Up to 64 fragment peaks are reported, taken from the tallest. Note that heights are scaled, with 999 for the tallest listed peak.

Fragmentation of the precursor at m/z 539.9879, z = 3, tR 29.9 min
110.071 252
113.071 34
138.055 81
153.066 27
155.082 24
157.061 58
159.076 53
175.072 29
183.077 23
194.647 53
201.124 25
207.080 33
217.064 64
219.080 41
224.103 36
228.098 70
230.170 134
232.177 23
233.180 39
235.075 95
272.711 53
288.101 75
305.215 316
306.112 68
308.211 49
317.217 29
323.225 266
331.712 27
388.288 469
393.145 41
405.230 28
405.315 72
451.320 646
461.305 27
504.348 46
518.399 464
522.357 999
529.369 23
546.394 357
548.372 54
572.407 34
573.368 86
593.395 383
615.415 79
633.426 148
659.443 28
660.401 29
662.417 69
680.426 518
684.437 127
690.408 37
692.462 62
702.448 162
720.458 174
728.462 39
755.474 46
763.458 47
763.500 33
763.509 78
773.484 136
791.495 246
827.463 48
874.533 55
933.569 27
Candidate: K(+304.21)LSSAM(+15.99)SAAK(+304.21)
Assignment confidence: fairly high
Chemical formula: C57[13C]14H126N14[15N]4O21S; Calculated mass: 1616.9417 Da; Mass error: +0.1 ppm; Explained intensity: 72%; Bonds covered: 8 of 9; From protein: Malate dehydrogenase, cytoplasmic (Mdh1, O88989); Residues: 239-248; Order not fixed by the main ion series: K1-L2
Fragment assignments: {"internal-SS-H2O": 157.061, "internal-SA": 159.076, "internal-SS": 175.072, "internal-LS": 201.124, "internal-M(+15.99)S-CO": 207.080, "internal-M(+15.99)S-H2O": 217.064, "internal-AM(+15.99)": 219.080, "internal-M(+15.99)S": 235.075, "internal-SAM(+15.99)-H2O": 288.101, "tag ion": 305.215, "internal-SAM(+15.99)": 306.112, "b3-H2O(2+)": 308.211, "b3(2+)": 317.217, "y4-H2O(2+)": 331.712, "internal-SSAM(+15.99)": 393.145, "y5-H2O(2+)": 405.230, "a1": 405.315, "y1": 451.320, "y2-H2O": 504.348, "a2": 518.399, "y2": 522.357, "b2-NH3": 529.369, "b2": 546.394, "y3": 593.395, "b3-H2O": 615.415, "b3": 633.426, "y4-H2O": 662.417, "y4": 680.426, "a4": 692.462, "b4-H2O": 702.448, "b4": 720.458, "a5": 763.500, "b5-H2O": 773.484, "b5": 791.495, "y5": 827.463, "b6-CH4SO": 874.533}

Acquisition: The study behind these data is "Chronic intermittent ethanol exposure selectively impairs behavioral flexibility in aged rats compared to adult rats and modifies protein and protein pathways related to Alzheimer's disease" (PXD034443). The biological material was derived from Rattus norvegicus. Recorded for this sample: material: hippocampus; time: young adult (8 weeks old at start); tmt mix: ethanol gavage and water gavage rats; fraction: 11. Proteolysis was carried out with trypsin. Mass spectrometer: Q Exactive HF.